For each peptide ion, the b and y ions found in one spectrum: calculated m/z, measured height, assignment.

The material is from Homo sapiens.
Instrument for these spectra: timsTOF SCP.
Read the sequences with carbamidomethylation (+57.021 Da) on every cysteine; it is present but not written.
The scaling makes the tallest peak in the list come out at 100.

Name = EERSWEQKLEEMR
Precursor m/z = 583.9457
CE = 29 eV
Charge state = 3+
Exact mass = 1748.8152
peak_mz,height,ion
306.1594,43,y2
403.2155,58,y6(2+)
409.1774,56,b6(2+)
415.1936,34,b3
435.2020,31,y3
467.2448,60,y7(2+)
502.2256,34,b4
537.2542,56,b8(2+)
564.2446,50,y4
658.3175,46,b10(2+)
677.3287,100,y5
688.3049,39,b5
722.8388,59,b11(2+)
805.4236,45,y6
817.3475,26,b6
933.4822,25,y7
945.4061,40,b7

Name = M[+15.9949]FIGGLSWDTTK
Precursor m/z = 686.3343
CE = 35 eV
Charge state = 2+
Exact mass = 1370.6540
peak_mz,height,ion
248.1605,19,y2
295.1111,71,b2
349.2082,17,y3
408.1952,94,b3
464.2351,48,y4
465.2166,18,b4
522.2381,23,b5
635.3221,28,b6
650.3144,26,y5
737.3464,27,y6
850.4305,18,y7
907.4520,43,y8
908.4335,15,b8
964.4734,100,y9
1077.5575,23,y10
1224.6260,18,y11